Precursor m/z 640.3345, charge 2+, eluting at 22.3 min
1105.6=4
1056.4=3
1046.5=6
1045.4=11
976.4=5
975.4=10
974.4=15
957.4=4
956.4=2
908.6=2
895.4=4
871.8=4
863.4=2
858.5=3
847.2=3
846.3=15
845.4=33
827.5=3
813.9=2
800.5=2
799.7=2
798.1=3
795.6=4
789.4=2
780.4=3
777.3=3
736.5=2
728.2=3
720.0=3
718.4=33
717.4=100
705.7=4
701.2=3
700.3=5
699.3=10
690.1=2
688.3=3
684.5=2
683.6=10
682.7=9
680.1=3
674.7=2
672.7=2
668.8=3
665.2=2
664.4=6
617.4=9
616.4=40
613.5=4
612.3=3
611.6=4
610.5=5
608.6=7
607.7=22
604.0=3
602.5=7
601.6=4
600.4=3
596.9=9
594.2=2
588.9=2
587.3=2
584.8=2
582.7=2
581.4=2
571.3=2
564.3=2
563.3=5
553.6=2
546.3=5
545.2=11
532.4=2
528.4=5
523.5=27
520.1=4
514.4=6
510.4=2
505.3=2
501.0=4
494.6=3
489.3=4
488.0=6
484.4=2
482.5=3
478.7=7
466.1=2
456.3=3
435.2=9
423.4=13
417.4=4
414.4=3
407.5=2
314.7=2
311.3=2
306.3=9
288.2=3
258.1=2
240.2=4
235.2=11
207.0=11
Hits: {"SFAEKTAQLER": "99%"}
PTMs: none; Molecular formula: C55H90N16O19; Calculated mass: 1278.6568 Da; Precursor error: -1.8 ppm; Intensity explained: 60%; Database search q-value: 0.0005; Protein: Plectin (PLEC, Q15149); Termini: one end was not made by the enzyme; Stretches of unproven order: A7-Q8, L9-E10
Fragment annotation: 616.4 [y(5)]; 717.4 [y(6)]; 845.4 [y(7)]; 974.4 [y(8)]; 1045.4 [y(9)]; 523.5 [y(9) 2+]; 596.9 [y(10) 2+]; 235.2 [b(2)]; 306.3 [b(3)]; 435.2 [b(4)]; 563.3 [b(5)]; 664.4 [b(6)]; 863.4 [b(8)]; 1105.6 [b(10)]; 699.3 [y(6)-H2O]; 827.5 [y(7)-H2O]; 288.2 [b(3)-H2O]; 207.0 [a(2)]; 423.4 [y(7) 2+ or b(8)-H2O 2+]; 545.2 [y(4) or b(5)-H2O]; 564.3 [b(5) 13C]; 617.4 [y(5) 13C]; 665.2 [b(6) 13C]; 718.4 [y(6) 13C]; 846.3 [y(7) 13C]; 975.4 [y(8) 13C]; 1046.5 [y(9) 13C]

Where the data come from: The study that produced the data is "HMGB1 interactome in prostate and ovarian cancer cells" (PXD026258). Organism(s): Homo sapiens. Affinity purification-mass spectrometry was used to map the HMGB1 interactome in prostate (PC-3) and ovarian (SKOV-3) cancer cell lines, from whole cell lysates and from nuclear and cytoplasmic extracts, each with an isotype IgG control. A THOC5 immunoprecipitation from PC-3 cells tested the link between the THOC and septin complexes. For digestion, trypsin was used. For these measurements the instrument was LTQ Orbitrap Velos and fragmentation was done by CID. Fragment m/z values are accurate only to about 0.5.